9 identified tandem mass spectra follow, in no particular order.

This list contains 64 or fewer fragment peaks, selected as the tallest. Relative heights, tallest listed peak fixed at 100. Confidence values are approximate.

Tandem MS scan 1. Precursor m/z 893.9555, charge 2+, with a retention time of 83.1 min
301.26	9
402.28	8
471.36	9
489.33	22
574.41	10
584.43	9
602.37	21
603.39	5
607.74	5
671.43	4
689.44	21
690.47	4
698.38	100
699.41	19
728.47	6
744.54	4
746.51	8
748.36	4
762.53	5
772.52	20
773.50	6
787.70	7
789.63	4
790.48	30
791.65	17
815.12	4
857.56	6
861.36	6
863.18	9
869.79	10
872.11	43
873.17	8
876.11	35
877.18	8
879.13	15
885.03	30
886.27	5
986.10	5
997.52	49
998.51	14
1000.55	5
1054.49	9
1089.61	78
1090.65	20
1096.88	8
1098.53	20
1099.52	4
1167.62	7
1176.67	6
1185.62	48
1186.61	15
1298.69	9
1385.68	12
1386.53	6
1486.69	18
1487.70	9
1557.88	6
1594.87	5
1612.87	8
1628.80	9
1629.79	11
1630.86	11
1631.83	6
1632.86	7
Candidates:
1. [+229.1629]-ATSISTPSDSYSSVR - 0.99
Elemental formula: C72[13C]4H124N19[15N]O29; Intensity explained: 71%; Organism: Homo sapiens; Measured neutral mass: 1785.896 Da
What each peak is:
- 301.26: b1
- 402.28: b2
- 471.36: b3-H2O
- 489.33: b3
- 574.41: a4
- 584.43: b4-H2O
- 602.37: b4
- 603.39: b4 isotope
- 671.43: b5-H2O
- 689.44: b5
- 690.47: b5 isotope
- 698.38: y6
- 699.41: y6 isotope
- 762.53: a6
- 772.52: b6-H2O
- 790.48: b6
- 791.65: b6 isotope
- 885.03: p-H2O++
- 997.52: y9
- 998.51: y9 isotope
- 1089.61: b9
- 1090.65: b9 isotope
- 1098.53: y10
- 1099.52: y10 isotope
- 1167.62: y11-H2O
- 1176.67: b10
- 1185.62: y11
- 1186.61: y11 isotope
- 1298.69: y12
- 1385.68: y13
- 1386.53: y13 isotope
- 1486.69: y14
- 1487.70: y14 isotope
- 1594.87: b14-H2O
- 1612.87: b14

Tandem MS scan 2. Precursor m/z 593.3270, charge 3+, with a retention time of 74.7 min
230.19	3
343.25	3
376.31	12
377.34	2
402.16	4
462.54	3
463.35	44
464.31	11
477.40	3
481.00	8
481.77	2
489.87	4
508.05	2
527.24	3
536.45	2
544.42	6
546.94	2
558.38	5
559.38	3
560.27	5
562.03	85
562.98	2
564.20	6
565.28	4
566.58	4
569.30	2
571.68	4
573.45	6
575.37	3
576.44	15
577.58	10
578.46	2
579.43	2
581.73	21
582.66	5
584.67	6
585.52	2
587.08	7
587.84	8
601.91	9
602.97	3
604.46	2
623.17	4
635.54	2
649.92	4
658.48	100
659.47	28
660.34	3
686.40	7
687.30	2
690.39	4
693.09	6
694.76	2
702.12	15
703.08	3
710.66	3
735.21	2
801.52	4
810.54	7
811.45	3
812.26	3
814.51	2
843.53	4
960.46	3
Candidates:
1. [+229.1629]-QSLQNC[+57.0215]QNLSK[+229.1629] - 0.99
Elemental formula: C68[13C]8H130N20[15N]2O24S; Intensity explained: 42%; Organism: Homo sapiens; Measured neutral mass: 1776.959 Da
What each peak is:
- 376.31: y1
- 377.34: y1 isotope
- 463.35: y2
- 464.31: y2 isotope
- 489.87: y6++
- 546.94: y7++
- 576.44: y3
- 601.91: b8++ or y8-H2O++
- 658.48: b9++
- 686.40: b4
- 687.30: b4 isotope
- 690.39: y4
- 702.12: b10++ or y10-H2O++
- 960.46: b6

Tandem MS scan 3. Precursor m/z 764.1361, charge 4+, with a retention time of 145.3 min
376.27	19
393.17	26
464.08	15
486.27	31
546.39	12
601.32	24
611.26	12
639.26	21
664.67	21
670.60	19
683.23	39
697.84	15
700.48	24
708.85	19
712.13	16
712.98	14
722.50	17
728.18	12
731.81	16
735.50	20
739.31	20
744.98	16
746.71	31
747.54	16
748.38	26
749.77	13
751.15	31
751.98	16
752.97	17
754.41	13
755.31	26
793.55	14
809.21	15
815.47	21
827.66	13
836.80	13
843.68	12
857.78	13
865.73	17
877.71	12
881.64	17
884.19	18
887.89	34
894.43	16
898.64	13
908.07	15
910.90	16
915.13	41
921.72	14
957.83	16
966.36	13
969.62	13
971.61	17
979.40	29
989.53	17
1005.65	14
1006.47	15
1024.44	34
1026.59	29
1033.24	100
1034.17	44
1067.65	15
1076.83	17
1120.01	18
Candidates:
1. [+229.1629]-EIEVDSSPSVLEILDTAGTEQFASMR - 0.90
Elemental formula: C128[13C]4H214N31[15N]O48S; Intensity explained: 23%; Measured neutral mass: 3052.515 Da
What each peak is:
- 393.17: y3
- 601.32: b3
- 611.26: y5
- 700.48: b4
- 739.31: y6
- 815.47: b5
- 989.53: b7
- 1026.59: y9
- 1033.24: y19++
- 1076.83: y20++
- 1120.01: y21++

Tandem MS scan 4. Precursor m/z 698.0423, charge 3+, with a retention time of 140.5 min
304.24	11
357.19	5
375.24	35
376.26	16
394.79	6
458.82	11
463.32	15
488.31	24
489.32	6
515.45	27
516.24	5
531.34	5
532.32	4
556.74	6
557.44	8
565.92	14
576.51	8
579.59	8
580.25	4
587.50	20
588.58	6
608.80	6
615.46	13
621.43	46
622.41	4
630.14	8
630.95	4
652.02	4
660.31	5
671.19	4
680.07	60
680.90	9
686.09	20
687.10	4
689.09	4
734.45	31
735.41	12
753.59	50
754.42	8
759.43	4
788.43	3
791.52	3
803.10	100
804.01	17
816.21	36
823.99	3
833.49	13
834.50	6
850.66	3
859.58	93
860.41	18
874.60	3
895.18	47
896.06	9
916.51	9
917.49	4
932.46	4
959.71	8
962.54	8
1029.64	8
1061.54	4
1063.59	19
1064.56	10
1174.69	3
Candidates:
1. [+229.1629]-TEAEQQITEVFVLAER - 0.99
Elemental formula: C89[13C]4H151N22[15N]O31; Intensity explained: 72%; Organism: Homo sapiens; Measured neutral mass: 2091.105 Da
What each peak is:
- 304.24: y2
- 357.19: y3-H2O
- 375.24: y3
- 458.82: b6++
- 488.31: y4
- 489.32: y4 isotope
- 515.45: b7++
- 531.34: b3
- 565.92: b8++
- 587.50: y5
- 588.58: y5 isotope
- 621.43: b9-H2O++
- 660.31: b4
- 680.07: b10++
- 734.45: y6
- 735.41: y6 isotope
- 753.59: b11++
- 788.43: b5
- 803.10: b12++
- 833.49: y7
- 834.50: y7 isotope
- 850.66: b13-H2O++
- 859.58: b13++
- 895.18: b14++
- 916.51: b6
- 917.49: b6 isotope
- 959.71: b15++
- 962.54: y8
- 1029.64: b7
- 1063.59: y9
- 1064.56: y9 isotope

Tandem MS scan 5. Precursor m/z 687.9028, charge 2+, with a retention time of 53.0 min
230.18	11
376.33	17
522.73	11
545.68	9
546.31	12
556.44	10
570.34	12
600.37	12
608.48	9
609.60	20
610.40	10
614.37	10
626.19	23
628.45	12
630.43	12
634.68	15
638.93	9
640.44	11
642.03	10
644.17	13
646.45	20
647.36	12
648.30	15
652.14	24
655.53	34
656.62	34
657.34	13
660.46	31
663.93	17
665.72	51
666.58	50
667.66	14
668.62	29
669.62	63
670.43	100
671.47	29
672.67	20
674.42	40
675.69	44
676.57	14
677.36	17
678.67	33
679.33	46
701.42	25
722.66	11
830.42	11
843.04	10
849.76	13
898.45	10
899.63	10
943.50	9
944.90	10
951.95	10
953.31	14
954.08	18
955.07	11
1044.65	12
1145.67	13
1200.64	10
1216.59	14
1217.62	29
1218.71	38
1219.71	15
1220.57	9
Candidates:
1. [+229.1629]-TTIESHTK[+229.1629] - 0.99
Elemental formula: C54[13C]8H105N13[15N]2O19; Intensity explained: 14%; Organism: Homo sapiens; Measured neutral mass: 1373.791 Da
What each peak is:
- 376.33: y1
- 614.37: y3
- 674.42: b4
- 679.33: p-H2O++
- 701.42: y4
- 830.42: y5
- 898.45: b6
- 943.50: y6
- 1044.65: y7

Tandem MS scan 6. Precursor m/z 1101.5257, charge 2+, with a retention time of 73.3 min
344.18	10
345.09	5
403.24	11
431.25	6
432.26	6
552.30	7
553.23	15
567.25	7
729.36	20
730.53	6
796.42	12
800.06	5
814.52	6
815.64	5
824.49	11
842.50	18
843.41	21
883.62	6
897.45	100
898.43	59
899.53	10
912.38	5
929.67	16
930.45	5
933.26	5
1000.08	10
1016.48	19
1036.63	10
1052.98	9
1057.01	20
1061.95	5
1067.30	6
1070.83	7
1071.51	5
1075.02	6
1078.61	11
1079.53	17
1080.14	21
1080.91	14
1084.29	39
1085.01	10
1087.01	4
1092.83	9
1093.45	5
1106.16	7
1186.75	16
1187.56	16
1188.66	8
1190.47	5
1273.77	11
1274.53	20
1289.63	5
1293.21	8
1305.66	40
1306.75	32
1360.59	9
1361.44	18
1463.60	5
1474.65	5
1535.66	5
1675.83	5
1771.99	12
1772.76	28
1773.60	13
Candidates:
1. [+229.1629]-NSPSNLSSSSDTGSVGGTYR - 0.99
Elemental formula: C86[13C]4H145N26[15N]O37; Intensity explained: 52%; Organism: Homo sapiens; Measured neutral mass: 2201.037 Da
What each peak is:
- 344.18: b1
- 403.24: a2
- 431.25: b2
- 553.23: y5
- 729.36: b5
- 730.53: b5 isotope
- 796.42: y8
- 814.52: a6
- 824.49: b6-H2O
- 842.50: b6
- 897.45: y9
- 898.43: y9 isotope
- 912.38: b7-NH3
- 929.67: b7
- 1016.48: b8
- 1092.83: p-H2O++
- 1186.75: y12
- 1190.47: b10
- 1273.77: y13
- 1305.66: b11
- 1306.75: b11 isotope
- 1360.59: y14
- 1463.60: b13
- 1771.99: y18

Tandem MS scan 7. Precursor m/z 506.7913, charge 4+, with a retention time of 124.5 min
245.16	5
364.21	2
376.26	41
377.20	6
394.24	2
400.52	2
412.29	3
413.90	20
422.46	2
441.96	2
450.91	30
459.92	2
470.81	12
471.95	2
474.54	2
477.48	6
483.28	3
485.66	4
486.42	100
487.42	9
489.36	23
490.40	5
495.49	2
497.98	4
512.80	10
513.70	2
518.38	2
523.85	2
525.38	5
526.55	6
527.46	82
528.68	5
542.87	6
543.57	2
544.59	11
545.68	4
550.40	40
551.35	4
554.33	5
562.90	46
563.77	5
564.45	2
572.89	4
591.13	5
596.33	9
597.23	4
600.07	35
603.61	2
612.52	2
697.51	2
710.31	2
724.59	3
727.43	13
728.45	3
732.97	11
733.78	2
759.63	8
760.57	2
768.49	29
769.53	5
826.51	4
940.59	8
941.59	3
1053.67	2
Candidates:
1. [+229.1629]-APDVDVNIAGPDAALK[+229.1629] - 0.99
Elemental formula: C84[13C]8H152N20[15N]2O28; Intensity explained: 71%; Organism: Homo sapiens; Measured neutral mass: 2023.136 Da
What each peak is:
- 245.16: y2++
- 376.26: y1
- 377.20: y1 isotope
- 413.90: b6++
- 450.91: y7++
- 470.81: b7++
- 486.42: y8++
- 489.36: y2
- 490.40: y2 isotope
- 527.46: b8++
- 542.87: y9++
- 562.90: b9++
- 600.07: y10++
- 697.51: b12++
- 727.43: b5
- 732.97: b13++
- 759.63: b14-H2O++
- 768.49: b14++
- 940.59: b7
- 941.59: b7 isotope
- 1053.67: b8

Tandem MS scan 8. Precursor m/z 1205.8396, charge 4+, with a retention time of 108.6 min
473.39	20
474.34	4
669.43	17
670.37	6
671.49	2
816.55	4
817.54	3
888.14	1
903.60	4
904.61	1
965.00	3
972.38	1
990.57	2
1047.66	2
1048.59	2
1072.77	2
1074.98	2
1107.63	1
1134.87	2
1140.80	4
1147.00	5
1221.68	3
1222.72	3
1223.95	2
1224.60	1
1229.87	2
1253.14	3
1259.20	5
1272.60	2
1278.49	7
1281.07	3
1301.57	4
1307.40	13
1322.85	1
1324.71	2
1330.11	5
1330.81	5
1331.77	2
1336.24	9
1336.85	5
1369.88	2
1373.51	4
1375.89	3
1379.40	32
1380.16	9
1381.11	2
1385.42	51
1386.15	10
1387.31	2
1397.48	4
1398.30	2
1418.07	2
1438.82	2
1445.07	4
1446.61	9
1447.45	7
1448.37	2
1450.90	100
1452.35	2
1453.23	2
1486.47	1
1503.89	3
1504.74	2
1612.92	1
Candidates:
1. [+229.1629]-QK[+229.1629]PATETSMNTASHSLC[+57.0215]EQTMVNSENTYSSGSSFPVPK[+229.1629] - 0.90
Elemental formula: C195[13C]12H330N51[15N]3O71S3; Intensity explained: 18%; Organism: Homo sapiens; Measured neutral mass: 4819.329 Da
What each peak is:
- 473.39: y2
- 474.34: y2 isotope
- 669.43: y4
- 670.37: y4 isotope
- 816.55: y5
- 903.60: y6
- 904.61: y6 isotope
- 990.57: y7
- 1047.66: y8
- 1048.59: y8 isotope
- 1221.68: y10
- 1222.72: y10 isotope
- 1446.61: b22++

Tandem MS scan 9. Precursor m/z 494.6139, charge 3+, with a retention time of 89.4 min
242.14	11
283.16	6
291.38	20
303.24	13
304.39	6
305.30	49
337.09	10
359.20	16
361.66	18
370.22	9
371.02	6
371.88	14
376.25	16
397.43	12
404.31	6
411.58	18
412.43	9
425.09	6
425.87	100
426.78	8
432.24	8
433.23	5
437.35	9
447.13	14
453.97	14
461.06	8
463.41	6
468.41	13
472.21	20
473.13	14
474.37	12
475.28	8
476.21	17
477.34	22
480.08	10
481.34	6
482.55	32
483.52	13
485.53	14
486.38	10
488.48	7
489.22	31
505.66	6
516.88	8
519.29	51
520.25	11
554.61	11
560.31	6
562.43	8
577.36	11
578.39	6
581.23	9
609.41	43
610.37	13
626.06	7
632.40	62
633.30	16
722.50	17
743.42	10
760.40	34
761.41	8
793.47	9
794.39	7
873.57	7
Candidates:
1. [+229.1629]-ELHLQISEAGR - 0.99
Elemental formula: C61[13C]4H109N18[15N]O20; Intensity explained: 53%; Organism: Homo sapiens; Measured neutral mass: 1480.820 Da
What each peak is:
- 303.24: y3
- 305.30: b3++
- 359.20: b1
- 425.87: b5++
- 432.24: y4
- 437.35: y8++
- 482.55: b6++
- 505.66: y9++
- 516.88: b7-H2O++
- 519.29: y5
- 520.25: y5 isotope
- 562.43: y10++
- 609.41: b3
- 610.37: b3 isotope
- 626.06: b9++
- 632.40: y6
- 633.30: y6 isotope
- 722.50: b4
- 743.42: y7-NH3
- 760.40: y7
- 761.41: y7 isotope
- 873.57: y8

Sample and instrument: Taxonomy: Homo sapiens. Proximity-labeling proteomics compared the interaction partners of the closely related G protein subunits Gαi1 and Gαi2 to explain why Gαi1 engages targets such as PDZ-RhoGEF more strongly. Labeled proteins were digested on bead, multiplexed with TMT 11-plex and fractionated, so each run mixes all conditions. Proteins were digested with trypsin. Precursors were fragmented using CID; instrument: Orbitrap Fusion. MS2 resolution: low (0.5 m/z tolerance).